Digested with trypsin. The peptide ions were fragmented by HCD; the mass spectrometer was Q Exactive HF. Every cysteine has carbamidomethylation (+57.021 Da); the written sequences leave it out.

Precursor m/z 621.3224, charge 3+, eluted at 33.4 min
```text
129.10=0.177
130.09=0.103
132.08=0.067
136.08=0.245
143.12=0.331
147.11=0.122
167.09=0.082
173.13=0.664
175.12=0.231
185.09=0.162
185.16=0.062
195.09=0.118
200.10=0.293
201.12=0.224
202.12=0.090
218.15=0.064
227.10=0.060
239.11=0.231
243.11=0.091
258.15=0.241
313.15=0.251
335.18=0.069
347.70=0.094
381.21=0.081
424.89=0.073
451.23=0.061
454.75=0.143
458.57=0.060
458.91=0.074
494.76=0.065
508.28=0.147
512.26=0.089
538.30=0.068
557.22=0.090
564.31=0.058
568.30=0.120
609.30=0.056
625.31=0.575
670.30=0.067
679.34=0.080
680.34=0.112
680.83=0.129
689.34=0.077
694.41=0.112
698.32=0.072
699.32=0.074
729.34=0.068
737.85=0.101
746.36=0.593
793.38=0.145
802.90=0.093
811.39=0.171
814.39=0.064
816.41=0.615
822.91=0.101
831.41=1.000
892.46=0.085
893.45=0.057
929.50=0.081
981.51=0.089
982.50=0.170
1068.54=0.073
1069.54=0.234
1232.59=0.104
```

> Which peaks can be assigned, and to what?
- y1+ +R, 175.12
- y4+ +YSL, 538.30
- y5+ +R, 694.41
- y5++, 347.70
- y7++ +VD, 454.75
- y8++ +D, 512.26
- y10++ +PE, 625.31
- y11++ +Q, 689.34
- y12++ +N, 746.36
- y13++ +I, 802.90
- y14++ +G, 831.41
- b2+ +SL, 201.12
- b3+ +G, 258.15
- y10-NH3+, 1232.59
- y11-H2O++, 680.34
- y11-NH3++, 680.83
- y12-NH3++, 737.85
- y14-NH3++, 822.91
- a2+, 173.13
- PE internal, 227.10
- NQ internal, 243.11
- immonium Y, 136.08

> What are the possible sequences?
  SLGINQPEDVDRYSLR (prob. 99%)